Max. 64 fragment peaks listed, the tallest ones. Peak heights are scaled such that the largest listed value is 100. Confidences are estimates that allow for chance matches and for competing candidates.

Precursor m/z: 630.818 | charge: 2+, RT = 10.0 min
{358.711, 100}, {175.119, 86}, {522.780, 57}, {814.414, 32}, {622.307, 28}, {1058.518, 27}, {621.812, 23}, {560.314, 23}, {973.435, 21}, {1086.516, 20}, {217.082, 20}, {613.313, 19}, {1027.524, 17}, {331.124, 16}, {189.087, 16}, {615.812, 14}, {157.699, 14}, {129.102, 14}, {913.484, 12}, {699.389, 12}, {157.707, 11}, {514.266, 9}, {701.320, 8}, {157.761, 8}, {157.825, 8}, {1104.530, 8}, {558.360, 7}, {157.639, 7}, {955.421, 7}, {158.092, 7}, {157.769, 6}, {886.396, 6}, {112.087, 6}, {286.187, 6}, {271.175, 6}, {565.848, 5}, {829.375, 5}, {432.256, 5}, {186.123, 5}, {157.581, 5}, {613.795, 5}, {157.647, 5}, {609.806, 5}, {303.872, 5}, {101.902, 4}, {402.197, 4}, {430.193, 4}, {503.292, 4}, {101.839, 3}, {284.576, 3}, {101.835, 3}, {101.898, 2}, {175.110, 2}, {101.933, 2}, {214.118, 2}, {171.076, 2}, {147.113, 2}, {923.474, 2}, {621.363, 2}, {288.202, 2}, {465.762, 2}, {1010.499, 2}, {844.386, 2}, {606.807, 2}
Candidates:
- SENVDRGAGSIR, 0.99
Modifications: none
Calculated monoisotopic mass: 1259.6218 Da
Explained intensity: 76%
Cleavages seen: 10 of 11
Protein match: ATPase inhibitor, mitochondrial (ATP5IF1, Q9UII2)
Cleavage: one end was not made by the enzyme
Order not fixed by the main ion series: S1-E2
Marked peaks:
112.09,immonium R-NH3
158.09,y1-NH3
175.12,y1
186.12,NV-CO internal
189.09,a2
214.12,NV internal
217.08,b2
271.18,y2-NH3
288.20,y2
331.12,b3
358.71,y7²⁺
402.20,a4
430.19,b4
432.26,y4
465.76,y9²⁺
503.29,y5
514.27,y10-NH3²⁺
522.78,y10²⁺
560.31,y6
621.81,precursor-H2O²⁺
622.31,precursor-NH3²⁺
699.39,y7-NH3
701.32,b6
814.41,y8-NH3
829.38,b8
886.40,b9
913.48,y9-NH3
955.42,b10-H2O
973.44,b10
1027.52,y10-NH3
1058.52,a11
1086.52,b11

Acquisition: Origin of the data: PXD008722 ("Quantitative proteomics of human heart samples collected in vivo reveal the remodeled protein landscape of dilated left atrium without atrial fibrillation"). Species of origin: Homo sapiens. Experimental condition: material: right atrium biopsy; clinical group: mitral valve regurgitation; fraction: 8. Proteins were proteolysed with trypsin. Acquisition: HCD on Q Exactive.